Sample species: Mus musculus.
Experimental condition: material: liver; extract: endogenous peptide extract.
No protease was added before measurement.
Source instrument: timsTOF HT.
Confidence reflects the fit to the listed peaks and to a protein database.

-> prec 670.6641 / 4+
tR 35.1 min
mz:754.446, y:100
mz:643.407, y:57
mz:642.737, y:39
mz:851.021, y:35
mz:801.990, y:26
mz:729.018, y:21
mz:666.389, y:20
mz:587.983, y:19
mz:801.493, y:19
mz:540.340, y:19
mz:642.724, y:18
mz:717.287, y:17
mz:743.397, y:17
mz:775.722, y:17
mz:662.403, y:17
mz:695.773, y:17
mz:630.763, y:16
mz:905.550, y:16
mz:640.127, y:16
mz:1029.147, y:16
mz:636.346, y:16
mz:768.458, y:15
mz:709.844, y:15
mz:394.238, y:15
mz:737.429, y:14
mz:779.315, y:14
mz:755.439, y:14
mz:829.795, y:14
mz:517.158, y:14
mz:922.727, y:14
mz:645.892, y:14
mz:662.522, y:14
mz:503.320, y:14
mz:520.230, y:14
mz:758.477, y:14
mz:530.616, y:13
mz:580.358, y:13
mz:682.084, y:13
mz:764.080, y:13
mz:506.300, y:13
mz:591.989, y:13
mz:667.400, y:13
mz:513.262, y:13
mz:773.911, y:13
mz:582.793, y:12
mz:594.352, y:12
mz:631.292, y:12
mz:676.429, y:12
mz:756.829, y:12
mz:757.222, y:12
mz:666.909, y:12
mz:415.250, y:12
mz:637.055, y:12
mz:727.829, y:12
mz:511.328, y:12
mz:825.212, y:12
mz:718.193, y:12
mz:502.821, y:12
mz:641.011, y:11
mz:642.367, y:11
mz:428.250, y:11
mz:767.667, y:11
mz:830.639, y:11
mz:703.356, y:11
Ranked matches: {"VGQLLKDPKVSLAVLNPYIKRTVK": "high, 90%"}
Formula: C124H215N33O32
Monoisotopic mass: 2678.6211 Da
Share of listed intensity explained: 26%
Bonds covered: 6 of 23
Protein match: ATP synthase peripheral stalk subunit OSCP, mitochondrial (Atp5po, Q9DB20)
Position in protein: 65-88
Species: Mus musculus
Neutral mass: 2678.627 Da
Peak labels:
mz:754.446, y:100, id:b7
mz:643.407, y:57, id:?
mz:642.737, y:39, id:y17+++
mz:851.021, y:35, id:y15++
mz:801.990, y:26, id:y14++ isotope
mz:729.018, y:21, id:?
mz:666.389, y:20, id:?
mz:587.983, y:19, id:?
mz:801.493, y:19, id:y14++
mz:540.340, y:19, id:?
mz:642.724, y:18, id:?
mz:717.287, y:17, id:?
mz:743.397, y:17, id:?
mz:775.722, y:17, id:?
mz:662.403, y:17, id:?
mz:695.773, y:17, id:?
mz:630.763, y:16, id:?
mz:905.550, y:16, id:?
mz:640.127, y:16, id:?
mz:1029.147, y:16, id:?
mz:636.346, y:16, id:?
mz:768.458, y:15, id:?
mz:709.844, y:15, id:?
mz:394.238, y:15, id:?
mz:737.429, y:14, id:b7-NH3
mz:779.315, y:14, id:?
mz:755.439, y:14, id:?
mz:829.795, y:14, id:?
mz:517.158, y:14, id:?
mz:922.727, y:14, id:?
mz:645.892, y:14, id:?
mz:662.522, y:14, id:?
mz:503.320, y:14, id:y4
mz:520.230, y:14, id:?
mz:758.477, y:14, id:?
mz:530.616, y:13, id:?
mz:580.358, y:13, id:?
mz:682.084, y:13, id:?
mz:764.080, y:13, id:?
mz:506.300, y:13, id:?
mz:591.989, y:13, id:?
mz:667.400, y:13, id:?
mz:513.262, y:13, id:?
mz:773.911, y:13, id:?
mz:582.793, y:12, id:?
mz:594.352, y:12, id:?
mz:631.292, y:12, id:?
mz:676.429, y:12, id:?
mz:756.829, y:12, id:?
mz:757.222, y:12, id:?
mz:666.909, y:12, id:b13-NH3++
mz:415.250, y:12, id:?
mz:637.055, y:12, id:?
mz:727.829, y:12, id:?
mz:511.328, y:12, id:b5
mz:825.212, y:12, id:?
mz:718.193, y:12, id:?
mz:502.821, y:12, id:y8++
mz:641.011, y:11, id:?
mz:642.367, y:11, id:?
mz:428.250, y:11, id:?
mz:767.667, y:11, id:?
mz:830.639, y:11, id:?
mz:703.356, y:11, id:?